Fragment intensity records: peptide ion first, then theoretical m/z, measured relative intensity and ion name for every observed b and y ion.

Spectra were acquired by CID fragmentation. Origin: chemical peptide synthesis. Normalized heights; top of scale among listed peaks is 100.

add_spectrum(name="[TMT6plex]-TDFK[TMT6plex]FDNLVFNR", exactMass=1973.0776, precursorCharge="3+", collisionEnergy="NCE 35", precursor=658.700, msms=[(331.218,3,"b1"),(436.230,3,"y3"),(446.245,51,"b2"),(475.789,7,"b4(2+)"),(535.299,7,"y4"),(549.323,7,"b5(2+)"),(593.313,2,"b3"),(606.837,100,"b6(2+)"),(648.383,6,"y5"),(663.858,11,"b7(2+)"),(691.393,3,"y9(2+)"),(720.400,36,"b8(2+)"),(762.426,63,"y6"),(764.927,63,"y10(2+)"),(769.935,27,"b9(2+)"),(822.441,12,"y11(2+)"),(843.469,19,"b10(2+)"),(877.453,3,"y7"),(900.490,23,"b11(2+)"),(1024.521,4,"y8"),(1643.874,1,"y11")])

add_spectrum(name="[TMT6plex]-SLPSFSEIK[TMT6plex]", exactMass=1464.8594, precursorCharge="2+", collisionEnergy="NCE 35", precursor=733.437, msms=[(317.202,33,"b1"),(376.276,89,"y1"),(426.755,1,"y5(2+)"),(430.286,42,"b2"),(470.271,1,"y6(2+)"),(489.360,63,"y2"),(518.797,3,"y7(2+)"),(527.339,5,"b3"),(575.339,4,"y8(2+)"),(614.371,7,"b4"),(618.402,22,"y3"),(705.434,83,"y4"),(761.440,6,"b5"),(848.472,9,"b6"),(852.503,8,"y5"),(939.535,8,"y6"),(977.514,41,"b7"),(1036.588,100,"y7"),(1090.598,18,"b8"),(1149.672,8,"y8")])

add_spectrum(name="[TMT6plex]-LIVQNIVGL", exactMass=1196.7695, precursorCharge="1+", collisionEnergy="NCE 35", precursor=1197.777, msms=[(343.254,2,"b1"),(456.338,12,"b2"),(555.407,15,"b3"),(683.465,18,"b4"),(797.508,51,"b5"),(910.592,91,"b6"),(1009.661,100,"b7"),(1066.682,31,"b8")])

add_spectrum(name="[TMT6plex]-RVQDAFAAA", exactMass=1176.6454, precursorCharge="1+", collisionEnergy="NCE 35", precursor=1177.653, msms=[(386.271,4,"b1"),(485.340,2,"b2"),(613.398,7,"b3"),(728.425,100,"b4"),(799.462,5,"b5"),(946.531,4,"b6"),(1017.568,8,"b7"),(1088.605,15,"b8")])

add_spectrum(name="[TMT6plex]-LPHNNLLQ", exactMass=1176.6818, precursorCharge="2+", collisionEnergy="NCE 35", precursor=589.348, msms=[(260.160,3,"y2"),(343.254,8,"b1"),(346.208,4,"b4(2+)"),(403.230,35,"b5(2+)"),(459.772,100,"b6(2+)"),(516.314,73,"b7(2+)"),(577.366,6,"b3"),(691.409,3,"b4"),(805.452,3,"b5"),(835.442,6,"y7"),(918.536,7,"b6"),(1031.620,5,"b7")])

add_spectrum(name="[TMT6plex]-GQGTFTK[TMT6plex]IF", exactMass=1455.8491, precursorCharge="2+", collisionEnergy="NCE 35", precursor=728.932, msms=[(287.192,5,"b1"),(415.250,9,"b2"),(472.272,5,"b3"),(573.319,8,"b4"),(585.840,3,"y8(2+)"),(589.850,97,"b7(2+)"),(636.428,7,"y3"),(646.392,100,"b8(2+)"),(737.476,7,"y4"),(821.435,7,"b6"),(884.544,8,"y5"),(985.592,5,"y6"),(1042.613,14,"y7"),(1170.672,4,"y8")])

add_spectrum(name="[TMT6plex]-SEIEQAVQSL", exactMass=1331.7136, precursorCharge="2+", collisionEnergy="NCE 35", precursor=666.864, msms=[(219.134,5,"y2"),(347.193,30,"y3"),(446.245,12,"b2"),(517.298,8,"y5"),(559.329,11,"b3"),(645.357,12,"y6"),(688.371,9,"b4"),(774.399,6,"y7"),(816.430,15,"b5"),(887.483,38,"y8"),(986.536,100,"b7"),(1114.594,18,"b8")])

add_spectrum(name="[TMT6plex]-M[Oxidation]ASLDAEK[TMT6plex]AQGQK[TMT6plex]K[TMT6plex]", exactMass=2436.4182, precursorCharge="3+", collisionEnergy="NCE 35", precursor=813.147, msms=[(737.987,60,"y7(2+)"),(760.413,20,"b10(2+)"),(763.386,40,"b5"),(838.027,100,"y9(2+)"),(1031.117,40,"y13(2+)")])

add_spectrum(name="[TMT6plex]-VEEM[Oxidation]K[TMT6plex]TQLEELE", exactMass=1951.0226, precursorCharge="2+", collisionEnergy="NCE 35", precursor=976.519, msms=[(329.239,4,"b1"),(458.281,8,"b2"),(587.324,10,"b3"),(596.836,3,"b6(2+)"),(660.865,15,"b7(2+)"),(717.407,20,"b8(2+)"),(734.359,2,"b4"),(747.882,7,"y10(2+)"),(760.372,2,"y6"),(781.929,43,"b9(2+)"),(846.450,96,"b10(2+)"),(861.420,2,"y7"),(902.992,100,"b11(2+)"),(1091.617,3,"b5"),(1192.665,2,"b6"),(1218.678,3,"y8"),(1320.723,2,"b7"),(1365.713,3,"y9"),(1433.807,1,"b8"),(1494.756,3,"y10"),(1623.798,2,"y11")])